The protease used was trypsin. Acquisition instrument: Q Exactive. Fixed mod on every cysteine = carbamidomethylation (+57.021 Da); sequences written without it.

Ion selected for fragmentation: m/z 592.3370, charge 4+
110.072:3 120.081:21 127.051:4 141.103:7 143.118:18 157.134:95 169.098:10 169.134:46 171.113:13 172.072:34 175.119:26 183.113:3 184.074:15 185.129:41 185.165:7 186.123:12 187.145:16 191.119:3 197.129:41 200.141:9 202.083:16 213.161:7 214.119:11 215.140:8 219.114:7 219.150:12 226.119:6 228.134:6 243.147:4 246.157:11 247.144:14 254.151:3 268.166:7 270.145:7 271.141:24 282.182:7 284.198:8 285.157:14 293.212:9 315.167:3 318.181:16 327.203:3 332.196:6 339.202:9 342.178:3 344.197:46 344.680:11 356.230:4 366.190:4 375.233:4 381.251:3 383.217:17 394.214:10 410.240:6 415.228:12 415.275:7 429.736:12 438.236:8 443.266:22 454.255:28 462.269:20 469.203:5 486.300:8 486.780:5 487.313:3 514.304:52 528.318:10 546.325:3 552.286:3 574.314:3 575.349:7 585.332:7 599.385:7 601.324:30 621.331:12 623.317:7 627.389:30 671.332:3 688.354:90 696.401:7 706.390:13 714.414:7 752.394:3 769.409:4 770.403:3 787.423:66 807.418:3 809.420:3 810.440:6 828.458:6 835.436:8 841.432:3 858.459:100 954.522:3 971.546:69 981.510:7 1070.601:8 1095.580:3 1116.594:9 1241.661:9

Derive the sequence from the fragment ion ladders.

At charge 4+, a precursor m/z of 592.3370 gives a neutral mass of 2365.319 Da.

Starting from water plus a proton (19.018), the y series reads from the C-terminus:
y1 175.119: +156.101 = R
y2 246.157: +71.038 = A
y3 383.217: +137.060 = H
y4 454.255: +71.038 = A
y5 601.324: +147.069 = F
y6 688.354: +87.030 = S
y7 787.423: +99.069 = V
y8 858.459: +71.036 = A
y9 971.546: +113.087 = L/I
y10 1070.601: +99.055 = V
y12 1241.661: +171.060 = perhaps G + N (order unknown)
The whole peptide (MH+) lies 1124.67 above the last y ion, matching a stretch that the mass alone does not identify

b ladder (N-terminus first), start = proton (1.007):
b2 185.129: +184.122 = perhaps A + L/I (order unknown)
b3 282.182: +97.053 = P
b4 381.251: +99.069 = V
b5 528.318: +147.067 = F
b6 627.389: +99.071 = V

Across the two ladders, b 627.389 to the complement of y 1241.661: 498.28 = a stretch that the mass alone does not identify

Result: <184.122>PVFV<498.28><171.060>VLAVSFAHAR, incomplete where a mass is shown. L is written for L/I.

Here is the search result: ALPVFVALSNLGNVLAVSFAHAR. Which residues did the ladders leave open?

184.122 = AL (calculated 184.121)
498.28 = ALSNL (calculated 498.280)
171.060 = GN (calculated 171.064)
Peptide mass: 2365.327 Da (calculated).

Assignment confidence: almost certain
Assigned peaks: 175.119 -> y1, 246.157 -> y2, 383.217 -> y3, 454.255 -> y4, 601.324 -> y5, 688.354 -> y6, 344.680 -> y6++, 787.423 -> y7, 394.214 -> y7++, 858.459 -> y8, 429.736 -> y8++, 971.546 -> y9, 1070.601 -> y10, 1241.661 -> y12, 185.129 -> b2, 282.182 -> b3, 381.251 -> b4, 528.318 -> b5, 627.389 -> b6, 366.190 -> y3-NH3, 219.114 -> y4-NH3++, 671.332 -> y6-NH3, 769.409 -> y7-H2O, 770.403 -> y7-NH3, 841.432 -> y8-NH3, 954.522 -> y9-NH3, 157.134 -> a2, 143.118 -> internal VA-CO, 169.134 -> internal PV-CO, 171.113 -> internal VA, 172.072 -> internal GN, 184.074 -> internal SN-H2O, 185.165 -> internal VL-CO, 186.123 -> internal NV-CO, 197.129 -> internal PV, 200.141 -> internal NL-CO, 202.083 -> internal SN, 213.161 -> internal VL, 214.119 -> internal NV, 219.150 -> internal VF-CO, 228.134 -> internal NL, 247.144 -> internal VF, 271.141 -> internal GNV, 284.198 -> internal VAL, 285.157 -> internal NLG, 315.167 -> internal LSN, 318.181 -> internal FVA, 327.203 -> internal NVL, 344.197 -> internal PVF, 443.266 -> internal PVFV, 514.304 -> internal PVFVA, 110.072 -> immonium H, 120.081 -> immonium F